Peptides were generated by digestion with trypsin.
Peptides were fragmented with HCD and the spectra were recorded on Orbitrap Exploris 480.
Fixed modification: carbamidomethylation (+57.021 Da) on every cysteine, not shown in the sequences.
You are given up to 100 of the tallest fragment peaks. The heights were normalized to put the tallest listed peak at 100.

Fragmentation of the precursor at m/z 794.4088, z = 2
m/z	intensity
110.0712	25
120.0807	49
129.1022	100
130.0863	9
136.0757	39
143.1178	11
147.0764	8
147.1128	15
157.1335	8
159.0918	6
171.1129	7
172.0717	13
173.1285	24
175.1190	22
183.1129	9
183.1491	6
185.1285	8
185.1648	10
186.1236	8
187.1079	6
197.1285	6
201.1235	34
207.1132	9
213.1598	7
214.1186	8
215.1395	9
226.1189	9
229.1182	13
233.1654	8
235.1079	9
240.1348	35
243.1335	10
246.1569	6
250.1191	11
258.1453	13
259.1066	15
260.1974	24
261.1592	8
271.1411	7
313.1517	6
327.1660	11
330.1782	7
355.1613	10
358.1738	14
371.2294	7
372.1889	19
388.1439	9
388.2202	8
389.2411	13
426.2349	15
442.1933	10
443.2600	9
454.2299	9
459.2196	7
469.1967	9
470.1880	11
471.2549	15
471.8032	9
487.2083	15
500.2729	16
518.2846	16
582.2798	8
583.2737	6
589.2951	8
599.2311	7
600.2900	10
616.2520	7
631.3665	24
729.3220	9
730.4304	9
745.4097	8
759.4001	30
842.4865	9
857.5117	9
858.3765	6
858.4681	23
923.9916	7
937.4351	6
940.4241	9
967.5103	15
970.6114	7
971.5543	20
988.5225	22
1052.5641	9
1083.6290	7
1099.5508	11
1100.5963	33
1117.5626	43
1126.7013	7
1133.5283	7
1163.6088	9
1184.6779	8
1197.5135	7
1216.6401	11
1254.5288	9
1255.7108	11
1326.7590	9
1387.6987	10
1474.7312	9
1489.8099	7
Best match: LSGNVEEEVLEEKI
Probability: 0.99
Modified residues: none
Cleavages seen: 11 of 13
Annotated peaks: 173.1285 a2, 183.1129 b2-18, 201.1235 b2, 240.1348 b3-18, 258.1453 b3, 259.1066 int(SGN), 260.1974 y2, 271.1411 int(GNV), 355.1613 b4-17, 358.1738 int(SGNV), 371.2294 y3-18, 372.1889 b4, 389.2411 y3, 443.2600 a5, 454.2299 b5-17, 471.2549 b5, 487.2083 int(VEEE), 500.2729 y4-18, 518.2846 y4, 583.2737 b6-17, 631.3665 y5, 730.4304 y6, 940.4241 b9-17, 988.5225 y8, 1099.5508 y9-18, 1117.5626 y9, 1216.6401 y10, 1387.6987 y12, 1474.7312 y13